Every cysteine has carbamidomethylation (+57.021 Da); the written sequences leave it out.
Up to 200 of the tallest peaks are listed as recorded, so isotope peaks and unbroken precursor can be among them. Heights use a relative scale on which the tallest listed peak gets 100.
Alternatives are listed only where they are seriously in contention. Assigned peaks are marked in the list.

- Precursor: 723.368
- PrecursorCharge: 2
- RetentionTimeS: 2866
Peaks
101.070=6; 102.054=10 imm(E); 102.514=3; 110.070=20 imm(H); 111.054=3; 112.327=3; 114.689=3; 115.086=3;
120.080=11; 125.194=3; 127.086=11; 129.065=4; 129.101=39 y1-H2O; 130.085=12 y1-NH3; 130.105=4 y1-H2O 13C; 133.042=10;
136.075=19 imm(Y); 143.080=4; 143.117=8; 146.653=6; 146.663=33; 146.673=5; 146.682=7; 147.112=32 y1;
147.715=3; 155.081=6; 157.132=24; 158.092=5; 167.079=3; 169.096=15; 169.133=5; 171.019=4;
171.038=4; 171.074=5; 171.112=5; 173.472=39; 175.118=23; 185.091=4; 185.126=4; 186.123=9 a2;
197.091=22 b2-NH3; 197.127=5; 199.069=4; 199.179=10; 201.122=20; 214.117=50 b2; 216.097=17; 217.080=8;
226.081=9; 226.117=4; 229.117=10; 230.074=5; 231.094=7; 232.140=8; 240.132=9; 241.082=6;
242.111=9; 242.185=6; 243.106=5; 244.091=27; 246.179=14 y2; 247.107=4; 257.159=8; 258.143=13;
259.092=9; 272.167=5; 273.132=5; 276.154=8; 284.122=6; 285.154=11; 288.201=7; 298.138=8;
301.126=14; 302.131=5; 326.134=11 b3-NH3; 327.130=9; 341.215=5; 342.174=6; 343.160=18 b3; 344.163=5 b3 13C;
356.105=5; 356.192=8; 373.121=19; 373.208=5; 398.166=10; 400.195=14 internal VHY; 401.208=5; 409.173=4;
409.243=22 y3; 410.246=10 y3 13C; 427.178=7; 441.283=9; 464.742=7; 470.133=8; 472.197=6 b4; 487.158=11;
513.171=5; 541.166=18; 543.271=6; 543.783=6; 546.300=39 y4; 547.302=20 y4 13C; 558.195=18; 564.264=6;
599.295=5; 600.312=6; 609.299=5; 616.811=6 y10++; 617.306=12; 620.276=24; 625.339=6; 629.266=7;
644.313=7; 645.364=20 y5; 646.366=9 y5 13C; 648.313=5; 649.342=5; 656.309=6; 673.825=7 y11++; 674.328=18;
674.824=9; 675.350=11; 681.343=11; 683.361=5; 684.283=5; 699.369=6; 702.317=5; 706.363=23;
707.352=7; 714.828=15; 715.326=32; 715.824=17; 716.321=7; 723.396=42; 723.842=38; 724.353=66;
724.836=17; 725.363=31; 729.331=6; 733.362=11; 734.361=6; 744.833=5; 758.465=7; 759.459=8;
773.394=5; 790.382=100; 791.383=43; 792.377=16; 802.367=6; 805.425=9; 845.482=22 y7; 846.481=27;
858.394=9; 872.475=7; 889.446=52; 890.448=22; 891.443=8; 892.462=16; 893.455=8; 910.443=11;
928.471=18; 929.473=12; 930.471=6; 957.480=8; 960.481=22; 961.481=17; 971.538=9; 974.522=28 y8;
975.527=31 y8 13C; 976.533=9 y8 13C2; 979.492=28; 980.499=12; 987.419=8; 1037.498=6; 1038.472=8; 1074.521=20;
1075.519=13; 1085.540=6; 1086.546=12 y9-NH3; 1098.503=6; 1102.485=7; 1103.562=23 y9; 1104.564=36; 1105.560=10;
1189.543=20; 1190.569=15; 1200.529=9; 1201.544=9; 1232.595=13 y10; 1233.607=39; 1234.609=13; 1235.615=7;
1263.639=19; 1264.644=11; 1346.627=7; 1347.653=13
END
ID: VNEEESLVHYVK - 99%
Mods: none
Molecular formula: C64H100N16O22
Explained intensity: 22%
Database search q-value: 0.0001
Taxon: Labeo rohita
Neutral mass: 1444.721 Da
Residues the ladder does not order: S6-L7
Likely interfering peptide: CPDNAVGLGCVER (2+), giving y1 175.12, b4 487.16, b5 558.20, y5 620.28, y6 733.36, y7 790.38, y8 889.45, y9 960.48, y10 1074.52

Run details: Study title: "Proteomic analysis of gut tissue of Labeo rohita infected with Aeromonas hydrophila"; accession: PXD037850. Species sampled: Labeo rohita. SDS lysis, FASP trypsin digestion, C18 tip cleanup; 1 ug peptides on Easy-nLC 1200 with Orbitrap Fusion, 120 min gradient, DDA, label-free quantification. Sample details: material: intestine tissue; treatment: vehicle (PBS injection); time: 48 hours post infection. For digestion, trypsin was used. Data were collected with HCD fragmentation on Orbitrap Fusion.